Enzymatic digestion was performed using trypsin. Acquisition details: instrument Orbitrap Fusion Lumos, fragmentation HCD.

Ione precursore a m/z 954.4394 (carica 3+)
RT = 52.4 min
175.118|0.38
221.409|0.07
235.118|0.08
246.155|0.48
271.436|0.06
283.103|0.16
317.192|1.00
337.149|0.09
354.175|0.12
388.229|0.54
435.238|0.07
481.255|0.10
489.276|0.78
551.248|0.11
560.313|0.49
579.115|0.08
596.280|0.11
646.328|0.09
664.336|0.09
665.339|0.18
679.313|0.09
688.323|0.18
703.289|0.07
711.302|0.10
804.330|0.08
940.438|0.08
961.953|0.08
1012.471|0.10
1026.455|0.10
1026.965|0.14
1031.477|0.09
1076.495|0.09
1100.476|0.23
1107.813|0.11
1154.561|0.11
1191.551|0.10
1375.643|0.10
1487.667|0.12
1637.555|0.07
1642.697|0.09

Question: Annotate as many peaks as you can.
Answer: 317.192 y3, 489.276 y5, 388.229 y4, 560.313 y6, 246.155 y2, 175.118 y1, 1100.476 b10, 688.323 y13^2, 665.339 internal-PSPFHV, 1026.965 b19^2 13C, 596.280 y11^2, 481.255 internal-PFHV, 1191.551 y11, 1375.643 y13, 711.302 y7, 1026.455 b19^2, 1076.495 y10-18, 646.328 b7-18, 664.336 b7, 679.313 y13-18^2, 235.118 internal-PH

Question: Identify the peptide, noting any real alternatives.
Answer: AASPHSLC(+57.02)EFIDASPSPFHVC(+47.98)ATAAAR
Posterior probability: 0.90

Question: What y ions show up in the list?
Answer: y1, y2, y3, y4, y5, y6, y7, y11 and y13.

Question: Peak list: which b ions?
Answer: b7, b10 and b19.